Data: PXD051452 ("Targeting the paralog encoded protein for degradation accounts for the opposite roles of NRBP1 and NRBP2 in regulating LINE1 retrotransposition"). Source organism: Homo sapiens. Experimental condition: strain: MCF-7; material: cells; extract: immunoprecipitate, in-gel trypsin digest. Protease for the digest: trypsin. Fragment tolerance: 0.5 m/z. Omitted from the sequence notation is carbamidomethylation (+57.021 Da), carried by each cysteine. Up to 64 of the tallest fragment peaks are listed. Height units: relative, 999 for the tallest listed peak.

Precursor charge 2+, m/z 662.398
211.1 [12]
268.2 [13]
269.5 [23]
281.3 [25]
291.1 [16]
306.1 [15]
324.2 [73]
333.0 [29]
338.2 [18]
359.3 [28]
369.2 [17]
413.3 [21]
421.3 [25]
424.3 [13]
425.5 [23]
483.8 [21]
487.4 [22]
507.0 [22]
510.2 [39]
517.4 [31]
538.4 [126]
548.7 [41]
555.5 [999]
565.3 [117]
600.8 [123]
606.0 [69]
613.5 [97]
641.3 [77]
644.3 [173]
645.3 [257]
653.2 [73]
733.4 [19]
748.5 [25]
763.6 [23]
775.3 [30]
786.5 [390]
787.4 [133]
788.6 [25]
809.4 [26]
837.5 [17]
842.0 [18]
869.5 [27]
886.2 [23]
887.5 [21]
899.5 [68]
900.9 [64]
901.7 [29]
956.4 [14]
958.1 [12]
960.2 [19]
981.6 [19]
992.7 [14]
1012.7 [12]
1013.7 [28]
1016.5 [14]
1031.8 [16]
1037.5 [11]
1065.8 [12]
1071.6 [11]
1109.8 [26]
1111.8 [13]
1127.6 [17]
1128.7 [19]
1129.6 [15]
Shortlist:
#1 DVPLLPSDVKLK (very likely, 90%)
Elemental formula: C61H106N14O18 | Calculated mass: 1322.7810 Da | Share of listed intensity explained: 48% | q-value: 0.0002 | Protein: Helicase MOV-10 (MOV10, Q9HCE1) | Residues: 480-491 | Species: Homo sapiens
Fragment ions: 487.4 -> y4+; 507.0 -> y9++; 510.2 -> a5+; 538.4 -> b5+; 555.5 -> y10++; 786.5 -> y7+; 787.4 -> y7+ iso1; 809.4 -> a8+; 899.5 -> y8+; 1109.8 -> y10+